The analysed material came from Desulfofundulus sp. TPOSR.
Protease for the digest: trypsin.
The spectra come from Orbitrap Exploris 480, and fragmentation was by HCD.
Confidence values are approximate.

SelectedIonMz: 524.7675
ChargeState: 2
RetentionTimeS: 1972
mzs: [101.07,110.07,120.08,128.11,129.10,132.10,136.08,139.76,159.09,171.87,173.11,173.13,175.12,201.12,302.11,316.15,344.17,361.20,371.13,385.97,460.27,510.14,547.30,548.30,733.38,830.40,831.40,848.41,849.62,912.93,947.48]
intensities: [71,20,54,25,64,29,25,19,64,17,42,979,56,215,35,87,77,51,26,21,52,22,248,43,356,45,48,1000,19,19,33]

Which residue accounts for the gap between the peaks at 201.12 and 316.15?
The observed gap, 115.03, agrees with the residue mass of aspartate (D), 115.03.

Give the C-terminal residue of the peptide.
Residue: arginine (R).

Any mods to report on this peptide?
Modifications to report: none.

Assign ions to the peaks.
175.12: y1 +R; 361.20: y2 +W; 460.27: y3 +V; 547.30: y4 +S; 733.38: y5 +W; 848.41: y6 +D; 947.48: y7 +V; 201.12: b2 +TV; 316.15: b3 +D; 344.17: y2-NH3; 830.40: y6-H2O; 173.13: a2; 302.11: internal DW; 159.09: Imm-W; 831.40: y6-H2O isotope

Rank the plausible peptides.
TVDWSVWR (0.99)

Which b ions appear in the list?
b2 and b3.

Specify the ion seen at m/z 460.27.
Assignment for m/z 460.27: y3, i.e. the last 3 residues (VWR), charge 1+.

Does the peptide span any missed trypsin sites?
There are none.

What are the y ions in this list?
y1, y2, y3, y4, y5, y6 and y7.